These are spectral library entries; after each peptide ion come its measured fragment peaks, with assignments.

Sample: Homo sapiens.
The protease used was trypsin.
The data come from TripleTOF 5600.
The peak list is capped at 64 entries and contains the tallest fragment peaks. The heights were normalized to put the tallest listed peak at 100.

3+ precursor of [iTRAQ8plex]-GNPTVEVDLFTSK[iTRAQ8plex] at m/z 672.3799
141.096 8
143.103 15
145.106 14
147.110 11
149.118 4
171.114 7 int(PT-CO)
176.108 6
181.098 14 int(PT-H2O)
183.113 14 int(TV-H2O)
199.108 4 int(PT)
201.124 15 int(TV)
201.184 48
203.185 14
205.191 9
211.109 12
215.111 8
219.193 33
221.129 5
221.196 9
223.204 5
229.120 20
231.119 4
233.169 5
249.126 6
305.211 9 intact tag
314.689 5
320.170 15
326.135 17
328.186 5 int(VEV)
344.147 10
362.233 21 b(1)+
403.205 4
427.219 5 int(PTVE)
431.252 6
443.220 5
448.282 9 a(2)+
451.315 49 y(1)+
475.276 5
476.276 100 b(2)+
538.350 60 y(2)+
564.403 5
573.331 6 b(3)+
629.359 7
630.351 7
638.394 4
639.395 68 y(3)+
641.321 6
646.385 5 a(4)+
656.369 71 b(4)-H2O+
674.374 30 b(4)+
674.382 4
745.449 6 a(5)+
755.437 6 b(5)-H2O+
755.440 19
768.461 6 y(4)-H2O+
773.440 42 b(5)+
786.463 32 y(4)+
879.421 5
902.486 51 b(6)+
902.492 7
1001.544 8 b(7)+
1014.580 7 y(6)+
1116.577 48 b(8)+
1229.651 6 b(9)+
Confidence in the match: 99%

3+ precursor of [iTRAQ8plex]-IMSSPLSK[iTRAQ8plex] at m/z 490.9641
104.054 9 Imm-M
130.066 4
139.088 5
141.099 13
143.105 18
145.106 18
147.110 12
149.118 6
157.100 4
159.094 12
161.113 3
183.150 24 int(PL-CO)
201.073 4
201.120 3 int(LS)
201.183 40
203.184 13
205.190 8
208.112 3
211.144 8 int(PL)
215.125 5
219.194 23
221.196 8
223.202 6
270.096 6
275.172 4
298.180 3
302.153 5
304.224 6
305.211 6 intact tag
305.212 25
320.165 3
344.194 5
362.235 3
374.746 8 y(4)++
376.250 3
388.249 5
390.299 10 a(1)+
404.276 6
406.255 3
417.297 7
418.293 100 b(1)+
451.316 44 y(1)+
468.271 10
519.336 5
520.343 6 y(2)-H2O+
537.347 3
538.347 84 y(2)+
548.334 4
549.334 19 b(2)+
566.351 5
581.369 3
618.355 21 b(3)-H2O+
623.361 7
636.371 8 b(3)+
638.375 17
651.429 13 y(3)+
687.371 9
695.409 4
705.387 34 b(4)-H2O+
720.410 6
720.422 5
723.398 18 b(4)+
748.485 11 y(4)+
751.456 3
Confidence in the match: 99%

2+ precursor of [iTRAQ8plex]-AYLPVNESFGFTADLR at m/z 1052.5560
143.103 7
145.103 4
175.119 3 y(1)+
201.184 9
203.180 3
219.192 6
221.195 3
261.130 2
288.202 49 y(2)+
304.227 2
305.214 3 intact tag
348.252 3 a(1)+
375.238 3
376.247 44 b(1)+
383.196 2
384.183 2
440.226 2
451.307 3
467.218 2
474.189 3
511.319 17 a(2)+
512.354 2
538.319 3
539.315 42 b(2)+
540.294 3
624.391 12 a(3)+
624.455 4
652.395 26 b(3)+
653.357 3
653.410 6
754.399 2
766.349 2
769.384 2
780.416 2
880.399 2
926.480 1 y(8)+
926.527 1
932.603 1
932.650 1
1014.518 6
1044.051 2 precursor-NH3++
1049.848 2
1091.565 2
1178.608 2
1256.585 2 y(11)+
1325.712 2 b(9)+
1355.619 2
1371.797 2
1372.756 2
1434.702 1 y(13)-H2O+
1434.766 4
1452.725 26 y(13)+
1453.656 5
1453.820 4
1529.788 2 b(11)+
1554.788 1
1554.849 1
1565.754 1
1565.835 2
1576.739 1
2103.686 2
2104.107 100 precursor+
Confidence in the match: 99%

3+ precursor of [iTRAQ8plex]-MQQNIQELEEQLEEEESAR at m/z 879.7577
102.058 6
129.067 7
143.099 6
158.094 10 y(1)-NH3+
175.121 24 y(1)+
195.077 7
201.188 6
213.090 9
215.140 21 int(EL-CO)
219.191 11
225.124 12 int(EL-H2O)
229.135 6
230.123 7
240.098 20 int(QE-H2O)
241.084 33
242.150 7 int(IQ)
243.134 24 int(EL)
246.156 10 y(2)+
258.109 36 int(QE)
259.089 20
305.218 11
333.194 34 y(3)+
336.167 6
353.186 6
354.170 27
369.144 10
371.188 12
372.182 22
403.709 9
408.255 6 a(1)+
436.253 58 b(1)+
462.232 28 y(4)+
467.224 6
483.212 8
502.208 8
524.280 7
536.313 6 a(2)+
564.310 32 b(2)+
591.277 21 y(5)+
592.269 10
692.369 27 b(3)+
693.381 6
702.315 7 y(6)-H2O+
720.319 33 y(6)+
722.337 6 y(12)-H2O++
806.420 100 b(4)+
831.348 14 y(7)-H2O+
849.365 60 y(7)+
891.508 9 a(5)+
919.495 66
919.499 12 b(5)+
962.425 27 y(8)+
962.487 12
1047.560 28 b(6)+
1073.473 8 y(9)-NH3+
1090.515 24 y(9)+
1176.598 41 b(7)+
1176.621 12
1219.534 15 y(10)+
1220.513 6
1348.622 15
1349.576 6
1418.750 7 b(9)+
1461.658 7 y(12)+
Confidence in the match: 99%